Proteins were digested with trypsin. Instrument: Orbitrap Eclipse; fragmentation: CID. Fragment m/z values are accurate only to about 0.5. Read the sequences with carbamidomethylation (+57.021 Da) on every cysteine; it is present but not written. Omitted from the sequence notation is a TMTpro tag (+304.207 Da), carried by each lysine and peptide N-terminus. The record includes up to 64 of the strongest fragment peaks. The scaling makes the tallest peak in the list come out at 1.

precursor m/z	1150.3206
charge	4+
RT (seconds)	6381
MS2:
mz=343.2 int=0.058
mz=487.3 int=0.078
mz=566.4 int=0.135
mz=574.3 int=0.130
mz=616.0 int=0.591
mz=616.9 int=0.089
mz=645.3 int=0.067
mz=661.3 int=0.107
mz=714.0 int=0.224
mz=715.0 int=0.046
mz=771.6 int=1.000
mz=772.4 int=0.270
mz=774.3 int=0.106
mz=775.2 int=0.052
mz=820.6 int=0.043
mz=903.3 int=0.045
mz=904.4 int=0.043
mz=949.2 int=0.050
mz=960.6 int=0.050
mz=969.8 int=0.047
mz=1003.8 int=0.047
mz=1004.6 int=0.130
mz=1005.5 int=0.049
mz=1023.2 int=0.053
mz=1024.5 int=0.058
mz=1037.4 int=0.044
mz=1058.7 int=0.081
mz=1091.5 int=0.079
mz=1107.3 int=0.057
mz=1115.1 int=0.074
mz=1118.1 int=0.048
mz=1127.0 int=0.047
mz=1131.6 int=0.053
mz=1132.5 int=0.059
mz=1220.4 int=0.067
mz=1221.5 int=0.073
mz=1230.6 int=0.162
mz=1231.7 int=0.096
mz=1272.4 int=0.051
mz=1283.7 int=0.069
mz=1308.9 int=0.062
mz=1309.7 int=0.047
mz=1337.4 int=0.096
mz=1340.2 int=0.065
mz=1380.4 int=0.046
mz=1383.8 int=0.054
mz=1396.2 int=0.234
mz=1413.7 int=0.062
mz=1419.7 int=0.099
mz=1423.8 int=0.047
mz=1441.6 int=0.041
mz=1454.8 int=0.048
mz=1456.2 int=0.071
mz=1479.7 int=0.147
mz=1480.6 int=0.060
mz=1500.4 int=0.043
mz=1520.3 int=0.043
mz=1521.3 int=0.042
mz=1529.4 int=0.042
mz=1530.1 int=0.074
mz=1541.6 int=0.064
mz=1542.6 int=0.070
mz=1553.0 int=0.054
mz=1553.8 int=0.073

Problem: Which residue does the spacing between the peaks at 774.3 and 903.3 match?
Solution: A gap of 129.0 fits glutamate (E), residue mass 129.0.

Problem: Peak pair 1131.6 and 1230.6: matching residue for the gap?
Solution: The gap amounts to 99.0; the matching residue is valine (V) at residue mass 99.1.

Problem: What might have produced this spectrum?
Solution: RGLEELEVPVDPPPSSPAQEALDLLFNCESTEEASGSPAR (confidence 99%)

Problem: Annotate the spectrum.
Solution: y3 343.2, y5 487.3, b7²⁺ 566.4, y6 574.3, b8²⁺ 616.0, y7 645.3, b10²⁺ 714.0, b11²⁺ 771.6, y8 774.3, y8+i 775.2, y9 903.3, b15²⁺ 960.6, y10 1004.6, y10+i 1005.5, y11 1091.5, b7 1131.6, y12 1220.4, b8 1230.6, b8+i 1231.7, b22²⁺ 1308.9, y25²⁺ 1340.2, y13 1380.4, y26²⁺ 1383.8, b25²⁺ 1479.7, y29²⁺ 1529.4, b26²⁺ 1553.0